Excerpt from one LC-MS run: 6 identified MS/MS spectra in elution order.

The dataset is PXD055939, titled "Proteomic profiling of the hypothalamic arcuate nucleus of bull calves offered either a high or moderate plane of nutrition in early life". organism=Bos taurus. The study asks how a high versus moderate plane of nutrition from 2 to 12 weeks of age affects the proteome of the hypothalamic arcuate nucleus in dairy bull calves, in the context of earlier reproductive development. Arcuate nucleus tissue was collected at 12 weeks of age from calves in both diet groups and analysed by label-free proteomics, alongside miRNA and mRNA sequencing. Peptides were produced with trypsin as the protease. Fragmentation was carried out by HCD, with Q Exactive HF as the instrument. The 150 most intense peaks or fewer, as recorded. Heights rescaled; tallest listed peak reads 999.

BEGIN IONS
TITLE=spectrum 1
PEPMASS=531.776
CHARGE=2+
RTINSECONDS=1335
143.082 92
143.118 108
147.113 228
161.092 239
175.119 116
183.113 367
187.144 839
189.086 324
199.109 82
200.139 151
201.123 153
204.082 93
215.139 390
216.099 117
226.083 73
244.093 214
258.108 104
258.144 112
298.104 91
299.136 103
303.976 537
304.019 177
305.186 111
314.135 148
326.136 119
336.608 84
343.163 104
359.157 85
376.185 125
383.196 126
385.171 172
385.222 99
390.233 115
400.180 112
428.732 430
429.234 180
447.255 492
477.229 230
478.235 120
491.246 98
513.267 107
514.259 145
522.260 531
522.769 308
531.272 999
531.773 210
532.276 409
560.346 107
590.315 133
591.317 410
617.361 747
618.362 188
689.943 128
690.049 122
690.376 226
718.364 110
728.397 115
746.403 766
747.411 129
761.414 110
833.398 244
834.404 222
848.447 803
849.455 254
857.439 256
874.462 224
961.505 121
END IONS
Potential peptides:
1) TSQEGLGGSVK	almost certain
Elemental formula: C43H75N13O18 | Monoisotopic mass: 1061.5353 Da | Bonds covered: 8 of 10 | Protein's organism: Bos taurus | Stretches of unproven order: G8-V10
Annotation: 147.11 y1; 161.09 a2; 189.09 b2; 299.14 b3-H2O; 390.23 y4; 428.73 y9-H2O(2+); 429.23 y9-H2O(2+) iso1; 447.26 y5; 522.77 precursor-H2O(2+); 531.77 precursor(2+); 560.35 y6; 617.36 y7; 618.36 y7 iso1; 728.40 y8-H2O; 746.40 y8; 747.41 y8 iso1; 857.44 y9-NH3; 874.46 y9; 961.51 y10
Probable co-eluting peptide: QVDQLTNDK, 2+, precursor 530.77. Ions: 343.16 b3; 376.19 y3; 477.23 y4; 590.32 y5; 833.40 y7

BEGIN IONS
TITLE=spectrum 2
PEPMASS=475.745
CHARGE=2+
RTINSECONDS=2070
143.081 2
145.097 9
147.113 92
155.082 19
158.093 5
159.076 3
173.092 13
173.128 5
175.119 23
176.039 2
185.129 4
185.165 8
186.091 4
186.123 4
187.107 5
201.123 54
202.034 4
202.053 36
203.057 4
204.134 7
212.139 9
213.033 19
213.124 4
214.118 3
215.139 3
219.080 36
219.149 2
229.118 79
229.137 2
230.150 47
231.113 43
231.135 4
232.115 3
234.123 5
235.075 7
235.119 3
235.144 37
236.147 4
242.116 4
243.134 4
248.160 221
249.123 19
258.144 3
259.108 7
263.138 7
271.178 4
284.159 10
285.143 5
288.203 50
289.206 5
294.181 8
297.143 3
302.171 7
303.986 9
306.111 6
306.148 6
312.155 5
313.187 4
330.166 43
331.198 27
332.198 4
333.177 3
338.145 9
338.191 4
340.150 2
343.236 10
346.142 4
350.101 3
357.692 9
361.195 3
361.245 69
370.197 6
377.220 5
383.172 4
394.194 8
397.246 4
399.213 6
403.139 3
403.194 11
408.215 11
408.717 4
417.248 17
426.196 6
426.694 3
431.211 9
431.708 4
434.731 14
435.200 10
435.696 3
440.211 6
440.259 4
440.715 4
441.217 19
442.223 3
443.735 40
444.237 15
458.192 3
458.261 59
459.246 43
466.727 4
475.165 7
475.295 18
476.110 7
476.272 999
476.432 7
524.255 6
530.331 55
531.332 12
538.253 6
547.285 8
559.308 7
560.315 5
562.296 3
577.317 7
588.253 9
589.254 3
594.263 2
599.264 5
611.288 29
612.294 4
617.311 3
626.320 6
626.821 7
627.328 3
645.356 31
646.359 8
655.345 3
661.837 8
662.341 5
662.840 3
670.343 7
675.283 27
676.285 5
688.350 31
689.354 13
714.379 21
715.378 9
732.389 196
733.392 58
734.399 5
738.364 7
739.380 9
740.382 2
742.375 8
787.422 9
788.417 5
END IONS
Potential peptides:
1) YVELDPSK	highly likely
Elemental formula: C43H67N9O15 | Monoisotopic mass: 949.4757 Da | Bonds covered: 5 of 7 | Protein's organism: Bos taurus | Stretches of unproven order: L4-D5, P6-S7
Annotation: 147.11 y1; 235.14 a2; 236.15 a2 iso1; 263.14 b2; 313.19 y3-H2O; 331.20 y3; 332.20 y3 iso1; 559.31 y5; 560.32 y5 iso1; 670.34 y6-H2O; 688.35 y6; 689.35 y6 iso1; 787.42 y7
Probable co-eluting peptide: AM[Oxidation]SDLELR, 2+, precursor 475.73. Ions: 175.12 y1; 219.08 b2; 288.20 y2; 306.11 b3; 417.25 y3; 530.33 y4; 645.36 y5; 732.39 y6

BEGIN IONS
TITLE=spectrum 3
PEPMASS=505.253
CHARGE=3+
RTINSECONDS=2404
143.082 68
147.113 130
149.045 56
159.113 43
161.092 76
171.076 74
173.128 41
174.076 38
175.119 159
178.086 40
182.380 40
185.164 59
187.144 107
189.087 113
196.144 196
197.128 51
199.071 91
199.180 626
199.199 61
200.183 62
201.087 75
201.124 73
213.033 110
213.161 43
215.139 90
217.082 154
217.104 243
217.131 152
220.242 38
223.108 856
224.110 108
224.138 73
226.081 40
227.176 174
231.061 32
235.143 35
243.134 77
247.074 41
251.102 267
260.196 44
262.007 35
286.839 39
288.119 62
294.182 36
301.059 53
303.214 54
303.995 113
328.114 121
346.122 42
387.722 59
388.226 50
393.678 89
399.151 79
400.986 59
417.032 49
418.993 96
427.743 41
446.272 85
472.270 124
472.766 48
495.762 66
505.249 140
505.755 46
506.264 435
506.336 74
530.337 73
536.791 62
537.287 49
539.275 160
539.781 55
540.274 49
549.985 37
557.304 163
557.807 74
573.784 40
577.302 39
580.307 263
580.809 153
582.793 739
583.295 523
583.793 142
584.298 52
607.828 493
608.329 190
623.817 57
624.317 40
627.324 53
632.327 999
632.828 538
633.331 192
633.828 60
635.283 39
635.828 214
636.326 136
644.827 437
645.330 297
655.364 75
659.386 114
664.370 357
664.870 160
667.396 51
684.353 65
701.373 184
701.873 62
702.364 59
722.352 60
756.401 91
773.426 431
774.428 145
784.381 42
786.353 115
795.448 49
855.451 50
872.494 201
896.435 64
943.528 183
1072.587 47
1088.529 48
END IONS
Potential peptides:
1) SYVSSSEMVVGGRR	highly likely
Elemental formula: C62H104N20O22S | Monoisotopic mass: 1512.7355 Da | Bonds covered: 6 of 13 | Stretches of unproven order: S1-Y2, S6-E7, M8-R13
Annotation: 175.12 y1; 223.11 a2; 224.11 a2 iso1; 251.10 b2; 387.72 y7(2+); 388.23 y7(2+) iso1; 495.76 y9(2+); 505.25 precursor(3+); 539.28 y10(2+); 539.78 y10(2+) iso1; 573.78 y11-H2O(2+); 582.79 y11(2+); 583.30 y11(2+) iso1; 583.79 y11(2+) iso2; 584.30 y11(2+) iso3; 623.82 y12-NH3(2+); 624.32 y12-NH3(2+) iso1; 632.33 y12(2+); 632.83 y12(2+) iso1; 633.33 y12(2+) iso2; 633.83 y12(2+) iso3
Probable co-eluting peptide: LLESEAVNENLRK, 3+, precursor 505.61. Ions: 147.11 y1; 227.18 b2; 303.21 y2; 530.34 y4; 659.39 y5; 773.43 y6; 872.49 y7; 943.53 y8

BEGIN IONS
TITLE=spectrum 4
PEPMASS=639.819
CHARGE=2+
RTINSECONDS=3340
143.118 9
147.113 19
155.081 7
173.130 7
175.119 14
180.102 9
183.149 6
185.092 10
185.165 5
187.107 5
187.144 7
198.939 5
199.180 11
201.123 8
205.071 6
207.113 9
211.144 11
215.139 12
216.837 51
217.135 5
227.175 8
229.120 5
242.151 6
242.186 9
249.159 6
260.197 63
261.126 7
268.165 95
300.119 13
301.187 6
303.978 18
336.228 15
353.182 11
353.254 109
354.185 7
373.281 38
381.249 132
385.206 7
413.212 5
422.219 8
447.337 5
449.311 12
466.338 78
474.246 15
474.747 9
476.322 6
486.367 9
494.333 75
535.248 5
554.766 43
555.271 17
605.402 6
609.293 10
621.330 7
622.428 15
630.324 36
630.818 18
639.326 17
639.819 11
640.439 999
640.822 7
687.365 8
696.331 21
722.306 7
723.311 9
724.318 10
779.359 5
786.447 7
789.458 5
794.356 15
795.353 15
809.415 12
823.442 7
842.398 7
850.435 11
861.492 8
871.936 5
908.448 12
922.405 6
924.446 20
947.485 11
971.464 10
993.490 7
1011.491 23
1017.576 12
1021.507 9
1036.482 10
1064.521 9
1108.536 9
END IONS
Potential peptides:
1) GLPSDISAAYER	almost certain
Elemental formula: C55H87N15O20 | Monoisotopic mass: 1277.6252 Da | Bonds covered: 7 of 11 | Protein's organism: Bos taurus | Stretches of unproven order: G1-L2, A8-E11
Annotation: 143.12 a2; 175.12 y1; 268.17 b3; 554.77 y10(2+); 555.27 y10(2+) iso1; 609.29 y5; 639.82 precursor(2+); 696.33 y6; 809.42 y7; 924.45 y8; 1108.54 y10

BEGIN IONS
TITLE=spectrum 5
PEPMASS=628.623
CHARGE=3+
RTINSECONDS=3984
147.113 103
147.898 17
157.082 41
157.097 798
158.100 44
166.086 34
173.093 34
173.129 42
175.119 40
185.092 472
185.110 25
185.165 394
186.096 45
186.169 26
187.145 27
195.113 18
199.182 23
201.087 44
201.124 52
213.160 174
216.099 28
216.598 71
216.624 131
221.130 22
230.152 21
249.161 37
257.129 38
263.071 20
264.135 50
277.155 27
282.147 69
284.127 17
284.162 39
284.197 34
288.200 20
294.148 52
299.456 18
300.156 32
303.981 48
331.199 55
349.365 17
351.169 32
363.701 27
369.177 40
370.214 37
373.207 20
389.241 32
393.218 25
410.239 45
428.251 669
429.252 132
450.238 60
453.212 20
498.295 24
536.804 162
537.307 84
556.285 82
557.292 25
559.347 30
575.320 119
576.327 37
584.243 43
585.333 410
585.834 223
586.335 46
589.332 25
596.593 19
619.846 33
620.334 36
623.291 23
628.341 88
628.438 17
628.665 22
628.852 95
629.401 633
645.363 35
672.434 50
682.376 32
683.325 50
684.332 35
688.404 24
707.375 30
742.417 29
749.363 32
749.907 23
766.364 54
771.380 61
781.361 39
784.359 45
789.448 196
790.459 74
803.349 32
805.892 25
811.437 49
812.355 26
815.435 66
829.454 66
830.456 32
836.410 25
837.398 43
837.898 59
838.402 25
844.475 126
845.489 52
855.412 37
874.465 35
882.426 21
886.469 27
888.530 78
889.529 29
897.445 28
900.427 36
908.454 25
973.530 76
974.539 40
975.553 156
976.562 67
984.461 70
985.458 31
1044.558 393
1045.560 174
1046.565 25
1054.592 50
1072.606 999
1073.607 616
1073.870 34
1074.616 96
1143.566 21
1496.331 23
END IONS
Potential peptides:
1) DLSHMVTAEESQYVM[Oxidation]K	highly likely
Elemental formula: C79H126N20O29S2 | Monoisotopic mass: 1882.8441 Da | Bonds covered: 11 of 15 | Protein's organism: Bos taurus | Stretches of unproven order: D1-H4, S11-Q12
Annotation: 147.11 y1; 201.12 a2; 230.15 y2-CH4SO; 294.15 y2; 393.22 y3; 453.21 b4; 556.29 y4; 557.29 y4 iso1; 584.24 b5; 683.33 b6; 684.33 b6 iso1; 707.38 y6-CH4SO; 766.36 b7-H2O; 771.38 y6; 784.36 b7; 837.40 b8-H2O; 838.40 b8-H2O iso1; 855.41 b8; 882.43 y7-H2O; 900.43 y7; 984.46 b9; 985.46 b9 iso1
Probable co-eluting peptide: SPPSVTLFPPSK, 2+, precursor 628.85. Ions: 185.09 b2; 282.15 b3; 331.20 y3; 369.18 b4; 428.25 y4; 575.32 y5; 688.40 y6; 829.45 b8; 888.53 y8; 975.55 y9; 1072.61 y10

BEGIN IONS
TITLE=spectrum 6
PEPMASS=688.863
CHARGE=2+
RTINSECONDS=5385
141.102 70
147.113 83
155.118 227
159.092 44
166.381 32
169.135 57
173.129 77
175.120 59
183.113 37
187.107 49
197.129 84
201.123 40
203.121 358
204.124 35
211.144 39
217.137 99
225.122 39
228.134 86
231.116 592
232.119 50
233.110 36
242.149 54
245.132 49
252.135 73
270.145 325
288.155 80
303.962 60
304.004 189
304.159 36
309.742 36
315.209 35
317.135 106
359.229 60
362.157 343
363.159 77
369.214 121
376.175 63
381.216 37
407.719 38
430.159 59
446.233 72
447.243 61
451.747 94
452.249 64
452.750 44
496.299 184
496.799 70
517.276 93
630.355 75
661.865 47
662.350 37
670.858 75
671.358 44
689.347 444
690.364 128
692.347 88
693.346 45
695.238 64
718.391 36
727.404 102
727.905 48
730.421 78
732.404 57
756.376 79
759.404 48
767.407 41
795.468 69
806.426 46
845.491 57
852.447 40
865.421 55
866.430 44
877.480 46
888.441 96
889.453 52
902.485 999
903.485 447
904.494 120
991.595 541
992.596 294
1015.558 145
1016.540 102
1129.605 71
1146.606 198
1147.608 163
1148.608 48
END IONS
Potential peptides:
1) VMMLPLSTIEDK	highly likely
Elemental formula: C60H105N13O19S2 | Monoisotopic mass: 1375.7091 Da | Bonds covered: 5 of 11 | Protein's organism: Bos taurus | Stretches of unproven order: V1-M2, P5-L6, S7-D11
Annotation: 147.11 y1; 203.12 a2; 204.12 a2 iso1; 231.12 b2; 232.12 b2 iso1; 362.16 b3; 363.16 b3 iso1; 376.18 internal MML; 451.75 y8(2+); 452.25 y8(2+) iso1; 452.75 y8(2+) iso2; 692.35 y6; 693.35 y6 iso1; 902.49 y8; 903.49 y8 iso1; 904.49 y8 iso2; 1015.56 y9; 1146.61 y10; 1147.61 y10 iso1; 1148.61 y10 iso2